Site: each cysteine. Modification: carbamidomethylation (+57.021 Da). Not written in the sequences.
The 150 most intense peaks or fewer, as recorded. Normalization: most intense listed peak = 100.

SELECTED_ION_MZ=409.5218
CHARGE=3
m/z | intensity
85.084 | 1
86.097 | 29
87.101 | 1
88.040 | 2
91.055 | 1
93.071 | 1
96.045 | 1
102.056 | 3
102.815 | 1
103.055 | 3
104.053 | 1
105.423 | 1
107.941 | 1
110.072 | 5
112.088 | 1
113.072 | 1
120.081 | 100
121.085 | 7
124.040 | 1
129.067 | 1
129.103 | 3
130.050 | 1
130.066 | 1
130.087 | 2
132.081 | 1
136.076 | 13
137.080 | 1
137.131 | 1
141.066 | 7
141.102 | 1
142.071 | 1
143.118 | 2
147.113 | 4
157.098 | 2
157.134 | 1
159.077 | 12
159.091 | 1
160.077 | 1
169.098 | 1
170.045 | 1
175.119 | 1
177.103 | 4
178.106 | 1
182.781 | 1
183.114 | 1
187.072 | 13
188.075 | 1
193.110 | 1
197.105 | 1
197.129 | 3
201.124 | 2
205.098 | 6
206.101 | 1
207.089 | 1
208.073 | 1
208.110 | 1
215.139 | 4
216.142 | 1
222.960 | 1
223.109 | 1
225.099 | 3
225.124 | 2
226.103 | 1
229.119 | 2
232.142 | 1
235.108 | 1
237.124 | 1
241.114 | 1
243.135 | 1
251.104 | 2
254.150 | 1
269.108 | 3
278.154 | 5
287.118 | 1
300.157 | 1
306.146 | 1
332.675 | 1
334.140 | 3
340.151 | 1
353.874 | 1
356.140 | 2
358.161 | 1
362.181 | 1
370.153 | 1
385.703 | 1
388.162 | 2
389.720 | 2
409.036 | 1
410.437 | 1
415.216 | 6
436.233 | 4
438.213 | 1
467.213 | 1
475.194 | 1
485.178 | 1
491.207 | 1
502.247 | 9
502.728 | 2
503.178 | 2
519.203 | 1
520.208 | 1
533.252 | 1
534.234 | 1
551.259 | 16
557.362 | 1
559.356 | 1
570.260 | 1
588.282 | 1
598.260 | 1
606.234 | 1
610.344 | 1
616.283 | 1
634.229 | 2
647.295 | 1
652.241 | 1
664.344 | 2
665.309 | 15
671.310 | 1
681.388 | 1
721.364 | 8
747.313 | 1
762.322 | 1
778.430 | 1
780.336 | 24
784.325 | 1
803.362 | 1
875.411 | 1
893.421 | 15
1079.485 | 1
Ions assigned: y1+ 147.113 | y2+ 278.154 | y3+ 415.216 | y3++ 208.110 | y4+ 502.247 | y5+ 665.309 | y6+ 780.336 | y7+ 893.421 | y9+ 1079.485 | b2+ 205.098 | b3+ 334.140 | y1-H2O+ 129.103 | y1-NH3+ 130.087 | y5-H2O+ 647.295 | y6-H2O+ 762.322 | y7-H2O+ 875.411 | y7-H2O++ 438.213 | y8-H2O++ 502.728 | a2+ 177.103 | a3+ 306.146 | int GE-CO 159.077 | int GE 187.072 | int SH-CO 197.105 | int LD-CO 201.124 | int SH-H2O 207.089 | int EL-CO 215.139 | int YS-CO 223.109 | int SH 225.099 | int EL-H2O 225.124 | int LD 229.119 | int HM-CO 241.114 | int EL 243.135 | int YS 251.104 | int HM 269.108 | int GEL 300.157 | int ELD-H2O 340.151 | int SHM 356.140 | int ELD 358.161 | int YSH-H2O 370.153 | int YSH 388.162 | int YSHM 519.203 | L/I immonium 86.097 | D immonium 88.040 | E immonium 102.056 | M immonium 104.053 | H immonium 110.072 | F immonium 120.081 | Y immonium 136.076 | L/I immonium 13C 87.101 | F immonium 13C 121.085 | Y immonium 13C 137.080 | a2+ 13C 178.106 | int GE 13C 188.075 | b2+ 13C 206.101 | int EL-CO 13C 216.142 | int SH 13C 226.103
Top hit: FGELDYSHMK
Confidence: 99%
PTMs: none | Formula: C55H79N13O17S | Precursor error: -0.2 ppm | Explained intensity: 79% | Bond coverage: 9 of 9 | Measured neutral mass: 1225.544 Da

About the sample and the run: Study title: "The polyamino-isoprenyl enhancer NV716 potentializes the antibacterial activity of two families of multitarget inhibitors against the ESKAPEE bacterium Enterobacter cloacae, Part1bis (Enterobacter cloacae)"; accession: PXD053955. This one is from Enterobacter cloacae. Conditions of this sample: strain: ATCC 23355; material: cell lysate; extract: streptavidin enrichment of click-labelled proteins. The enzyme used for digestion was trypsin. Instrument of acquisition: Q Exactive Plus. These are deconvoluted peaks, so an ion of higher charge, the precursor included, can appear at its 1+ m/z.